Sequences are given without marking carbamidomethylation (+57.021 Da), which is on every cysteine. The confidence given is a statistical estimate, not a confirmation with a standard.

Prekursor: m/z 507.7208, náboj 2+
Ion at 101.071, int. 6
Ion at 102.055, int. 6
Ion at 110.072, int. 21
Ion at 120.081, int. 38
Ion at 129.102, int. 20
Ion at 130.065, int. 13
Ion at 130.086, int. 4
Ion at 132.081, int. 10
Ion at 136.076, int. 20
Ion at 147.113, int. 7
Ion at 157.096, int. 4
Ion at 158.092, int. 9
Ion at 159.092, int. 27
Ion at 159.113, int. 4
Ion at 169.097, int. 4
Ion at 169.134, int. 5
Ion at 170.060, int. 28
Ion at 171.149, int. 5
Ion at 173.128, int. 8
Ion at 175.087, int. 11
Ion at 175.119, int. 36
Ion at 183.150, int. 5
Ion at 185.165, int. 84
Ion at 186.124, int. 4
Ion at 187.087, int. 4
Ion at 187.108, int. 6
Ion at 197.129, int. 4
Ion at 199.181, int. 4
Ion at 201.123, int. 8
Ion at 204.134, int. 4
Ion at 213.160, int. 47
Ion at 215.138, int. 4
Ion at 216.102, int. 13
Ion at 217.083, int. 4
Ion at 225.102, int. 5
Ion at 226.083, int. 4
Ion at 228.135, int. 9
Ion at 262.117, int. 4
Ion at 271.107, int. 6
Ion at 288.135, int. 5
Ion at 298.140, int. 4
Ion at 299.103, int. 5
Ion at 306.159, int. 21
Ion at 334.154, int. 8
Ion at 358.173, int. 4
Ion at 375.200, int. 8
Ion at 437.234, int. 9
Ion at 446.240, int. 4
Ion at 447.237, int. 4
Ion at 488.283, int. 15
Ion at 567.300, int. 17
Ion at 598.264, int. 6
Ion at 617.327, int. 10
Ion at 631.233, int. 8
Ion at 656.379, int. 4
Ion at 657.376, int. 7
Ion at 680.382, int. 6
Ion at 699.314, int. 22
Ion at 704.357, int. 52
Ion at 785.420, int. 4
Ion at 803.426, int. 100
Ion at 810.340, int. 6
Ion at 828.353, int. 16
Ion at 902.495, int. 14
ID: WETYEMR [0.99]
PTMs: none; Mass error: -0.6 ppm; Matched intensity: 20%; From protein: Small ribosomal subunit protein uS10 (RPS20, P38701); Position in protein: 79-85; Measured neutral mass: 1013.427 Da; Termini: one end was not made by the enzyme
Peak annotations:
Ion at 101.071, int. 6 ?
Ion at 102.055, int. 6 Imm-E
Ion at 110.072, int. 21 ?
Ion at 120.081, int. 38 ?
Ion at 129.102, int. 20 ?
Ion at 130.065, int. 13 ?
Ion at 130.086, int. 4 ?
Ion at 132.081, int. 10 ?
Ion at 136.076, int. 20 Imm-Y
Ion at 147.113, int. 7 ?
Ion at 157.096, int. 4 ?
Ion at 158.092, int. 9 y1-NH3
Ion at 159.092, int. 27 Imm-W
Ion at 159.113, int. 4 ?
Ion at 169.097, int. 4 ?
Ion at 169.134, int. 5 ?
Ion at 170.060, int. 28 ?
Ion at 171.149, int. 5 ?
Ion at 173.128, int. 8 ?
Ion at 175.087, int. 11 ?
Ion at 175.119, int. 36 y1
Ion at 183.150, int. 5 ?
Ion at 185.165, int. 84 ?
Ion at 186.124, int. 4 ?
Ion at 187.087, int. 4 ?
Ion at 187.108, int. 6 ?
Ion at 197.129, int. 4 ?
Ion at 199.181, int. 4 ?
Ion at 201.123, int. 8 ?
Ion at 204.134, int. 4 ?
Ion at 213.160, int. 47 ?
Ion at 215.138, int. 4 ?
Ion at 216.102, int. 13 ?
Ion at 217.083, int. 4 ?
Ion at 225.102, int. 5 ?
Ion at 226.083, int. 4 ?
Ion at 228.135, int. 9 ?
Ion at 262.117, int. 4 ?
Ion at 271.107, int. 6 ?
Ion at 288.135, int. 5 a2
Ion at 298.140, int. 4 ?
Ion at 299.103, int. 5 ?
Ion at 306.159, int. 21 y2
Ion at 334.154, int. 8 ?
Ion at 358.173, int. 4 ?
Ion at 375.200, int. 8 ?
Ion at 437.234, int. 9 ?
Ion at 446.240, int. 4 ?
Ion at 447.237, int. 4 ?
Ion at 488.283, int. 15 ?
Ion at 567.300, int. 17 ?
Ion at 598.264, int. 6 y4
Ion at 617.327, int. 10 ?
Ion at 631.233, int. 8 ?
Ion at 656.379, int. 4 ?
Ion at 657.376, int. 7 ?
Ion at 680.382, int. 6 ?
Ion at 699.314, int. 22 y5
Ion at 704.357, int. 52 ?
Ion at 785.420, int. 4 ?
Ion at 803.426, int. 100 ?
Ion at 810.340, int. 6 y6-H2O
Ion at 828.353, int. 16 y6
Ion at 902.495, int. 14 ?

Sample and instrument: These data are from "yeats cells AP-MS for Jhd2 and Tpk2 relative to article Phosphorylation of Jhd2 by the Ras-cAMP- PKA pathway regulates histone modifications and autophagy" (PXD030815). Derived from Saccharomyces cerevisiae. Experimental condition: material: affinity-purified protein complexes from cell lysate; medium: YPD rich medium; time: grown to OD600 1.0; extract: anti-FLAG or IgG bead affinity purification, on-bead trypsin digest. Peptides were generated by digestion with trypsin. The instrument in this experiment was Q Exactive HF; ions were fragmented by HCD.